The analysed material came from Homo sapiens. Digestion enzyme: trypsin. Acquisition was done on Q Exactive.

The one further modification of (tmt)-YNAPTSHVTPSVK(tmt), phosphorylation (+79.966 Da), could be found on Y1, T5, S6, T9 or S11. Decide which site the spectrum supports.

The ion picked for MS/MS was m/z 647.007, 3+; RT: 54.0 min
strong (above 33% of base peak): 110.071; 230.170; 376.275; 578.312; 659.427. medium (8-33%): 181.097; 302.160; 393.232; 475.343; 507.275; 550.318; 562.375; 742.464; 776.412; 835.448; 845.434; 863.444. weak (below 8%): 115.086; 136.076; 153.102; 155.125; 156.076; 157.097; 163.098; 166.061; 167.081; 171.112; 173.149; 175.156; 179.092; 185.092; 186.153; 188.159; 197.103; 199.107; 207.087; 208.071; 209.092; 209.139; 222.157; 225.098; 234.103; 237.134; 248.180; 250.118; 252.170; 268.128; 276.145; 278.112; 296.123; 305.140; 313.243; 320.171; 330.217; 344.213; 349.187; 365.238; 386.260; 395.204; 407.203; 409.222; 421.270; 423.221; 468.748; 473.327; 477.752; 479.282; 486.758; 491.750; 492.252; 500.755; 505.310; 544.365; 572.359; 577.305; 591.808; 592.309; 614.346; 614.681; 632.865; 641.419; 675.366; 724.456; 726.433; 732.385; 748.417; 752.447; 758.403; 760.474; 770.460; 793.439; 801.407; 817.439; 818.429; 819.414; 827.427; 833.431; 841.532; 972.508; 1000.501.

The peptide is (tmt)-YNAPTSHVT(ph)PSVK(tmt); the site is T9. A modification at T9 accounts for y4^2+ at 330.217, y3 at 562.375 and y4 at 659.427, whereas one at S11 does not. Agreement with b7^2+ at 500.755, b6 at 863.444 and b7 at 1000.501 is found for T9 but not for S6. Putting the modification on T9 matches b7^2+ at 500.755, b5 at 776.412 and b6 at 863.444; putting it on T5 does not.

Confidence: confident
Identified fragments: y1 376.275, y2 475.343, y3 562.375, y4 659.427, y4^2+ 330.217, b1 393.232, b2 507.275, b3 578.312, b4 675.366, b5 776.412, b6 863.444, b7 1000.501, b7^2+ 500.755, y3-H2O 544.365, y4-H2O 641.419, y5-H3PO4 742.464, y6-H3PO4 841.532, y6-H3PO4^2+ 421.270, b5-H2O 758.403, b6-H2O 845.434, b7-H2O^2+ 491.750, b9-H3PO4^2+ 591.808, a1 365.238, a2 479.282, a3 550.318, a5 748.417, a6 835.448, a7 972.508, precursor-H3PO4^3+ 614.346, int PS-CO 157.097, int PS-H2O 167.081, int PT-CO 171.112, int PT-H2O 181.097, int PS 185.092, int SH-CO 197.103, int PT 199.107, int SH-H2O 207.087, int HV-CO 209.139, int SH 225.098, int HV 237.134, imm H 110.071, imm Y 136.076, tag ion 230.170, b7-H2O^2+ iso1 492.252, b9-H3PO4^2+ iso1 592.309, precursor-H3PO4^3+ iso1 614.681